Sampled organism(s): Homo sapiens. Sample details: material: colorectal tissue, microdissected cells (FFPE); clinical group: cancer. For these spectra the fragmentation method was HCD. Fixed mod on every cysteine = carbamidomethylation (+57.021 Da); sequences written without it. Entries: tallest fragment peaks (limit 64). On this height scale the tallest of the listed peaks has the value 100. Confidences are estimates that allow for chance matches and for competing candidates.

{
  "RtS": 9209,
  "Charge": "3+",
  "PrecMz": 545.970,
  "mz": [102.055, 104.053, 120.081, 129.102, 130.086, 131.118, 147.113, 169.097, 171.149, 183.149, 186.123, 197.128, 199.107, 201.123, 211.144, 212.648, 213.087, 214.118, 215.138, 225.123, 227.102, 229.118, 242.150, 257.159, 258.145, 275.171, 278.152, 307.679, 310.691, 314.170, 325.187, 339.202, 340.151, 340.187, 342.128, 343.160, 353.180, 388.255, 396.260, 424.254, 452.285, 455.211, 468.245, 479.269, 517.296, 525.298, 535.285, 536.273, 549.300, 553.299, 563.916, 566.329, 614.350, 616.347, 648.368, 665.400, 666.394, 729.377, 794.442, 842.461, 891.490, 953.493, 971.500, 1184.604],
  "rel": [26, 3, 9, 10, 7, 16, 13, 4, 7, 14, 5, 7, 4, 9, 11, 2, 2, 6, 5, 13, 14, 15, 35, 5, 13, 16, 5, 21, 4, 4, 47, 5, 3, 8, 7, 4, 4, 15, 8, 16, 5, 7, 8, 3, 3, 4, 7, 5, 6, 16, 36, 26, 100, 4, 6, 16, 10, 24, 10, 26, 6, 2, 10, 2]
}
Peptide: LQPLNVEIDPEIQK (prob. 99%)
Molecular formula: C73H122N18O24
Calculated mass: 1634.8879 Da
Explained intensity: 80%
Protein's organism: Homo sapiens
Neutral mass: 1634.888 Da
Fragment ions: 614.35 = y5, 325.19 = internal-PLN, 242.15 = b2, 842.46 = y7, 102.06 = immonium E, 566.33 = b5, 729.38 = y6, 307.68 = y5++, 665.40 = b6, 275.17 = y2, 424.25 = internal-PLNV, 553.30 = internal-PLNVE, 229.12 = internal-VE, 388.26 = y3, 227.10 = internal-PE, 183.15 = internal-PL-CO, 258.15 = y2-NH3, 147.11 = y1, 225.12 = b2-NH3, 211.14 = internal-PL, 129.10 = y1-H2O, 794.44 = b7, 971.50 = y8, 201.12 = internal-VE-CO, 340.19 = internal-PEI, 468.25 = internal-PEIQ, 130.09 = y1-NH3, 455.21 = internal-EIDP, 342.13 = internal-DPE, 549.30 = b5-NH3, 648.37 = b6-NH3, 214.12 = internal-NV, 257.16 = y2-H2O, 186.12 = internal-NV-CO, 452.29 = b4, 339.20 = b3, 343.16 = internal-NVE, 199.11 = internal-PE-CO, 517.30 = y4, 1184.60 = y10, 953.49 = y8-H2O, 213.09 = internal-DP